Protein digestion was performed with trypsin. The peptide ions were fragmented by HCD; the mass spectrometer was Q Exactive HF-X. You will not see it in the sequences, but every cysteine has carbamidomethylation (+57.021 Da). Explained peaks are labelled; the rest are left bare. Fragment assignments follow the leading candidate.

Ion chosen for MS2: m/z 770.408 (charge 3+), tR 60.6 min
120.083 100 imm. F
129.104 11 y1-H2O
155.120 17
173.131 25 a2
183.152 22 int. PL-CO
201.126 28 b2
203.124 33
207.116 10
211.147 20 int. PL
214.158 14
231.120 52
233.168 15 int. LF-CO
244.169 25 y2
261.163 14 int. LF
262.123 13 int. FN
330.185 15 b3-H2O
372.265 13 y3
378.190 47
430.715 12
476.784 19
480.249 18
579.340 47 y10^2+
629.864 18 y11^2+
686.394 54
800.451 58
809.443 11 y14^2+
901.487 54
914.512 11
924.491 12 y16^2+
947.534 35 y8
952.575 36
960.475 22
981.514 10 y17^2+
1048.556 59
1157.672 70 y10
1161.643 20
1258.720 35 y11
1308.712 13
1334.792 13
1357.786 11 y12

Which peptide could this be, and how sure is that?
{"LSFNTEEMVTPLFGELEKPK": "99%"}
Likely also present: VMFLFTNPTDVVR, charge 2, m/z 769.91; its peaks: b2 231.12, b3 378.19, y6 686.39, y8 901.49, y9 1048.56, y10 1161.64, y11 1308.71